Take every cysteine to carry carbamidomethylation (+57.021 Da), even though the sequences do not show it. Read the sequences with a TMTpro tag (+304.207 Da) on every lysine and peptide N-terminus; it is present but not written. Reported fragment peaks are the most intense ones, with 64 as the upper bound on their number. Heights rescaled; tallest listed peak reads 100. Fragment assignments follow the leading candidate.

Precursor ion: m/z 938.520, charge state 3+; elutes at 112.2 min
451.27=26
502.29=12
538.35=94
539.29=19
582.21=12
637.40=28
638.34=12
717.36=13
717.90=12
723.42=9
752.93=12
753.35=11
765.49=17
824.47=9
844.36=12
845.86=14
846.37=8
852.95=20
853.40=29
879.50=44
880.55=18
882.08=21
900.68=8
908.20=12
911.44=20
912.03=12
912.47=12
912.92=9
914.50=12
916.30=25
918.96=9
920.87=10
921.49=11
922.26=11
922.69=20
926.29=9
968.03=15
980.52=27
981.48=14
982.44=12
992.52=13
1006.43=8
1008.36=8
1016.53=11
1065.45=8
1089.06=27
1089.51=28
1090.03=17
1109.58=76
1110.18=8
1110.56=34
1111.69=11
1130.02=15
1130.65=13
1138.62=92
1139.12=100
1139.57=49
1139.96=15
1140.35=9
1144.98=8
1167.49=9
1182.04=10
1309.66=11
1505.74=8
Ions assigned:
451.27,y(1) +K
538.35,y(2) +S
637.40,y(3) +V
765.49,y(4) +Q
879.50,y(5) +N
992.52,y(6) +I
1309.66,y(9) +GEM
852.95,y(13)(2+)
723.42,b(4)
980.52,b(7) +GSL
1109.58,b(8) +E
717.36,b(11)(2+) +PNL
752.93,b(12)(2+) +A
845.86,b(14)(2+) +GE
911.44,b(15)(2+) +M
968.03,b(16)(2+) +I
1089.51,b(18)(2+) +NQ
1138.62,b(19)(2+) +V
1182.04,b(20)(2+) +S
1008.36,y(16)-H2O(2+)
539.29,y(2) 13C
638.34,y(3) 13C
880.55,y(5) 13C
981.48,b(7) 13C
Best match: ALSFGSLEPNLAGEMINQVSK
Posterior probability: 99%
Runners-up: none close
Formula: C112[13C]14H207N27[15N]4O38S
Intensity explained: 50%
Bond coverage: 12 of 20
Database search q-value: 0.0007
Protein match: Adhesion G-protein coupled receptor G2 (EGK_20311, A0A8J8Y8Z3)
Position in protein: 387-407
Species: Macaca mulatta
Order taken from the database: A1-F4, G5-L7, P9-L11, G13-E14

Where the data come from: Source species: Macaca mulatta. Sample conditions: run type: fraction series; material: seminal fluid; mixed conditions: pre-THC, moderate THC, heavy THC and post-discontinuation samples plus pooled reference. The protein sample was treated with trypsin for digestion. Tandem mass spectra were obtained on Orbitrap Fusion. MS2 resolution: low (0.5 m/z tolerance).